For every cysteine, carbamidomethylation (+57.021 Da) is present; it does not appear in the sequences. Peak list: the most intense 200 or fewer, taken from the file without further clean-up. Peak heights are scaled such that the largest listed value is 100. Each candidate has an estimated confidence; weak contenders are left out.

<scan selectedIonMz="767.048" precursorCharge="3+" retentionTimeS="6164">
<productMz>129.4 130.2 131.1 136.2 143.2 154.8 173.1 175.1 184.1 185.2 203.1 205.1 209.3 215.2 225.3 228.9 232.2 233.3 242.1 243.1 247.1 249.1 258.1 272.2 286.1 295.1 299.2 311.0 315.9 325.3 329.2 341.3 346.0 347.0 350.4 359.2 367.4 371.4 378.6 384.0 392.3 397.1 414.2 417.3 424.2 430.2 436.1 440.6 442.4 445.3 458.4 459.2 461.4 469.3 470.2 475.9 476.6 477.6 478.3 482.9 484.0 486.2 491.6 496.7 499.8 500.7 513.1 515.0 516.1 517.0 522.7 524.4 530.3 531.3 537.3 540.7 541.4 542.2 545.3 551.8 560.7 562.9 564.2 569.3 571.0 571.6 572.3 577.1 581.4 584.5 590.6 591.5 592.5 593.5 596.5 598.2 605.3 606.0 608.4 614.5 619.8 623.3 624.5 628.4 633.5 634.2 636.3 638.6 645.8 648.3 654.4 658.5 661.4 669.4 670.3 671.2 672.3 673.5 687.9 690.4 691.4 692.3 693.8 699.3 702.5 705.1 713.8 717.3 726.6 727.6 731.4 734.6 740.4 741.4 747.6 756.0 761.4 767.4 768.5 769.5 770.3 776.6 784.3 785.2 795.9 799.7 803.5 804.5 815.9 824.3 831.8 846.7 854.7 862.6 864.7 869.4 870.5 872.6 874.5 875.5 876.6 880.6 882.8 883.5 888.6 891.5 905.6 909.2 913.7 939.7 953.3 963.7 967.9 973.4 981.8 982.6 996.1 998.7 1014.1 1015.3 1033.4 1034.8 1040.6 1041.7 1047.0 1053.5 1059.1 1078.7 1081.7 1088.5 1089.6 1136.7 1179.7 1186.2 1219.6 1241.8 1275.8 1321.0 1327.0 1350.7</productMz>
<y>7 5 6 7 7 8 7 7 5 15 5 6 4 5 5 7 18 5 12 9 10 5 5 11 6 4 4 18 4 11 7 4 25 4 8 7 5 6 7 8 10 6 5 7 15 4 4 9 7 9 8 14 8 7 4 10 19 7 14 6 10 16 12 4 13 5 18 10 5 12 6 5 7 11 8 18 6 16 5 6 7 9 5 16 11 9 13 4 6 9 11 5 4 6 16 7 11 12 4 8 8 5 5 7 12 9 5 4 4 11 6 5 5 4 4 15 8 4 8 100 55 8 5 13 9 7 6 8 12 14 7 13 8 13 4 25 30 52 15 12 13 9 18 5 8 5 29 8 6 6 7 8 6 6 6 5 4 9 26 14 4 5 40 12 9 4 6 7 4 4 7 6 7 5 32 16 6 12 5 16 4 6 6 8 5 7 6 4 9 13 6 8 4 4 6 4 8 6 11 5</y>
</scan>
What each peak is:
y2+ 232.2
y4+ 478.3
y5+ 593.5
y6+ 690.4
y6++ 346.0
y7+ 803.5
y8+ 874.5
y10+ 1088.5
y11+ 1219.6
b4+ 458.4
b6+ 654.4
b8+ 882.8
b9+ 981.8
p-H2O+++ 761.4
y6+ isotope 691.4
y7+ isotope 804.5
y8+ isotope 875.5
b9+ isotope 982.6
y10+ isotope 1089.6
Sequences that fit: {"VTQEPVDLVVMDVALPDMDGR": "99%"}
Calculated mass: 2298.1236 Da | Matched intensity: 24% | Order not shown by the fragments: V1-E4, P5-V6, D7-L8, D12-V13, M18-D19, G20-R21

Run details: Sample source (organism): Methylorubrum extorquens PA1. Protein digestion was performed with trypsin. The peptide ions were fragmented by HCD; the mass spectrometer was Orbitrap Fusion. Fragment tolerance: 0.5 m/z.